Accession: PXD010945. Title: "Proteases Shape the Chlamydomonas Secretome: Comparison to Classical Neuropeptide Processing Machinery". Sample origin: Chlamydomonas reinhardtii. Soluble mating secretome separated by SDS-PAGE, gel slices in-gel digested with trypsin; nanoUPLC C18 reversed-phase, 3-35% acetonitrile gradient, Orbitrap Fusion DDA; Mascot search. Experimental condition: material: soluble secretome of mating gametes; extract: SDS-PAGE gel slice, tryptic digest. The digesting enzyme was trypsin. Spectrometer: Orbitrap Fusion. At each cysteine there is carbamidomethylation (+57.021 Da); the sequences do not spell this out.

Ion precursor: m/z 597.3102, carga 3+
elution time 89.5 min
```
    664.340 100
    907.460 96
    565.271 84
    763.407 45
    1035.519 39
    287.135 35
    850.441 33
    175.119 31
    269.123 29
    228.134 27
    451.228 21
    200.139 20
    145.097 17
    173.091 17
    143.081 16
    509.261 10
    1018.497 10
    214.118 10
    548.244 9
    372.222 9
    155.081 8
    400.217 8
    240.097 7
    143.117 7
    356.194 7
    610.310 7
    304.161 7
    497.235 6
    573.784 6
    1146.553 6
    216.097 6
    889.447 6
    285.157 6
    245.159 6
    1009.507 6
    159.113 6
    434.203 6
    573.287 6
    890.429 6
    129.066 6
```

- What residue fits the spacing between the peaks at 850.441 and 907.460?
  The gap comes to 57.019. The residue that fits is glycine (G), residue mass 57.021.

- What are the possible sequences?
  ATNLGGLQQGSVVNFER (99%)

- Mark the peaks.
  145.097 a2; 155.081 b2-H2O; 173.091 b2; 175.119 y1; 200.139 int. NL-CO; 214.118 int. VN; 216.097 int. TN; 228.134 int. NL; 269.123 b3-H2O; 285.157 int. NLG; 287.135 b3; 304.161 y2; 356.194 int. GGLQ; 372.222 a4; 400.217 b4; 434.203 y3-NH3; 451.228 y3; 497.235 b6-NH3; 509.261 y9-H2O++; 548.244 y4-NH3; 565.271 y4; 573.287 y10-H2O++; 573.784 y10-NH3++; 664.340 y5; 763.407 y6; 850.441 y7; 889.447 y8-H2O; 890.429 y8-NH3; 907.460 y8; 1009.507 b11-H2O; 1018.497 y9-NH3; 1035.519 y9; 1146.553 y10-NH3

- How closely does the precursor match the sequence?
  The calculated m/z equals 597.3112; accordingly, the error equals -1.7 ppm.

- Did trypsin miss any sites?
  Count: 0.